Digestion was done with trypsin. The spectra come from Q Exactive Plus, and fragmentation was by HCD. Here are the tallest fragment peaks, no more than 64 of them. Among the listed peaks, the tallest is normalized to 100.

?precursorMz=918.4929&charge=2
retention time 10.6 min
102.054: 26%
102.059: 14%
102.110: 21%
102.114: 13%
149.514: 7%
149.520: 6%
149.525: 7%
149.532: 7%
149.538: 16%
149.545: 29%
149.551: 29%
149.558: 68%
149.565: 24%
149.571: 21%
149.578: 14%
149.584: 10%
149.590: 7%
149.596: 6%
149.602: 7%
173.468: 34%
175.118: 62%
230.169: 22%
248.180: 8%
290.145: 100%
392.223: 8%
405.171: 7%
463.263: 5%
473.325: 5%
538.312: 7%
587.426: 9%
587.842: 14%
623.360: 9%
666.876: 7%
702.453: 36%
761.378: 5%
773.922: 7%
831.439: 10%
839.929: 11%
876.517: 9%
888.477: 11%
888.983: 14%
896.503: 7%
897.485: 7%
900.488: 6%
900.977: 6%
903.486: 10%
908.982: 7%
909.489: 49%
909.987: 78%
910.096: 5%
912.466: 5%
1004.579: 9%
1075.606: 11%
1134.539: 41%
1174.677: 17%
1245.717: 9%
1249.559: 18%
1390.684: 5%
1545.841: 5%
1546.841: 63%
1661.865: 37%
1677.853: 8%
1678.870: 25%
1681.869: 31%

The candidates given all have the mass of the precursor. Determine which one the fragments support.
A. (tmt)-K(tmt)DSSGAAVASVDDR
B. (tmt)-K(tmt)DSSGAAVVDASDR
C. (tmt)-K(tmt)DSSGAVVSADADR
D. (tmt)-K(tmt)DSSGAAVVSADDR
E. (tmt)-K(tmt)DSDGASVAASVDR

It's A: (tmt)-K(tmt)DSSGAAVASVDDR. The b and y ions that match come to 21 for A, 17 for B, 12 for C, 18 for D and 10 for E.

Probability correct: 99%
What each peak is:
y1 +R	175.118
y2 +D	290.145
y3 +D	405.171
y7	761.378
y12	1134.539
y13 +D	1249.559
b1 +(tmt)-K(tmt)	587.426
b2 +D	702.453
b4 +SS	876.517
b6 +GA	1004.579
b7 +A	1075.606
b7^2	538.312
b8 +V	1174.677
b8^2	587.842
b9 +A	1245.717
b9^2	623.360
b10^2 +S	666.876
b12 +VD	1546.841
b12^2	773.922
b13 +D	1661.865
b13^2	831.439
prec-18^2	909.489
prec-17^2	909.987
whole tag	230.169